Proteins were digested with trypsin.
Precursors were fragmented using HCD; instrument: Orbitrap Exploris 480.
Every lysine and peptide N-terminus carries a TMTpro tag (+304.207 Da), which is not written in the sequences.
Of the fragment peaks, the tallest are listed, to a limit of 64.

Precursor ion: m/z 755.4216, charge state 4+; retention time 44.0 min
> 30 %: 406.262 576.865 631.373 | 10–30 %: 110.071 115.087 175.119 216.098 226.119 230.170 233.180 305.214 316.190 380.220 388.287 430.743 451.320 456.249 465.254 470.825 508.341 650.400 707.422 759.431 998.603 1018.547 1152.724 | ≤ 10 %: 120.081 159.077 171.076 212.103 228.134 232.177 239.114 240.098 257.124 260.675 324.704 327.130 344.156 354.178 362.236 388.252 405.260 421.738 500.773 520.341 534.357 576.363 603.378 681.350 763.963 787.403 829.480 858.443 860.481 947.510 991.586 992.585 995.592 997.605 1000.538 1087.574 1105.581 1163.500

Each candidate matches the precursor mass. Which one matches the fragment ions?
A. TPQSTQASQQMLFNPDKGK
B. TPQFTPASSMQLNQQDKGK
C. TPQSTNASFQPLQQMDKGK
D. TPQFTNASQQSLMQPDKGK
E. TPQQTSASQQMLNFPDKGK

Answer: E
b and y ions matched: 13 for A, 5 for B, 5 for C, 7 for D and 16 for E.

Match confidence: 0.99
Explained peaks:
451.320	y_1
508.341	y_2
470.825	y_3^2
1152.724	y_5
576.865	y_5^2
650.400	y_6^2
707.422	y_7^2
763.963	y_8^2
829.480	y_9^2
406.262	b_1
631.373	b_3
759.431	b_4
860.481	b_5
947.510	b_6
1018.547	b_7
1105.581	b_8
1000.538	b_7-18
1087.574	b_8-18
603.378	a_3
159.077	internal SA
216.098	internal SQ
226.119	internal PQ
228.134	internal LN
257.124	internal QQ
344.156	internal SQQ
354.178	internal PQQ
120.081	imm(F)
305.214	tag ion